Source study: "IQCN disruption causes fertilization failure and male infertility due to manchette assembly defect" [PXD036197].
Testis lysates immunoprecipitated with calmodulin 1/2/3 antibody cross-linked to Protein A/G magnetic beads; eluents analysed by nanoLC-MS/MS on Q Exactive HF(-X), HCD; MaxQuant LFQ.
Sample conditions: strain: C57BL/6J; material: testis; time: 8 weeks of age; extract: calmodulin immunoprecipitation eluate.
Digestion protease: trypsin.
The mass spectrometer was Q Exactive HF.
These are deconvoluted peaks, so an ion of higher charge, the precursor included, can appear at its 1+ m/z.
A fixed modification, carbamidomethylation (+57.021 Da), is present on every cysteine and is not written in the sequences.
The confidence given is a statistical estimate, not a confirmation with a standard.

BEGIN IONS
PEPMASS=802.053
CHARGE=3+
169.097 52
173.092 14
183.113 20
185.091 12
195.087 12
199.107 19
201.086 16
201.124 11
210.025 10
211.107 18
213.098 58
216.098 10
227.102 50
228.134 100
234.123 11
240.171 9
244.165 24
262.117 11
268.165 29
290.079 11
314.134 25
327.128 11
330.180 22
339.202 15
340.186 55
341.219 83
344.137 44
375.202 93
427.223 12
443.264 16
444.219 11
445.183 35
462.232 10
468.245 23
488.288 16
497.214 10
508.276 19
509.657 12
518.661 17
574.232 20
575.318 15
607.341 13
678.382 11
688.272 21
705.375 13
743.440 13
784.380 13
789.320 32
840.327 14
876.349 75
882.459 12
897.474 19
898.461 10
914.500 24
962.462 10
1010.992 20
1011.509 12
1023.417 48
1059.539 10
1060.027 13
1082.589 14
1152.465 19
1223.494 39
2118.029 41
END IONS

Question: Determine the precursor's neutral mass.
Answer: Neutral mass = 3 × (m/z − 1.00728) = 2403.137 Da.

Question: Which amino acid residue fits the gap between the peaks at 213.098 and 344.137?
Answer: The observed gap, 131.039, agrees with the residue mass of methionine (M), 131.040.

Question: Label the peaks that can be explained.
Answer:
169.097 int(PA)
173.092 int(AE-CO)
183.113 int(LS-H2O)
185.091 int(SP)
195.087 y2-H2O
199.107 int(PE-CO)
201.086 int(AE)
201.124 int(LS)
211.107 b2-NH3
213.098 y2
216.098 int(TN)
227.102 int(PE)
228.134 b2
234.123 int(NF-CO)
262.117 int(NF)
268.165 int(PAV)
314.134 int(SPE)
339.202 int(PAVA)
340.186 int(PEL)
344.137 y3
375.202 b3
445.183 y4
462.232 int(NFLS)
468.245 int(PAVAE)
488.288 b4
508.276 int(PELPA)
574.232 y5
575.318 b5
607.341 int(PELPAV)
688.272 y6
784.380 b7-NH3
789.320 y7
876.349 y8
897.474 b8-NH3
914.500 b8
1023.417 y9
1082.589 b10
1152.465 y10
1223.494 y11

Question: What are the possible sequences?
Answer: LNFLSPELPAVAEFSTNETMGH
Est. probability: 99%

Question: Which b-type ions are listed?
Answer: b2, b3, b4, b5, b8 and b10.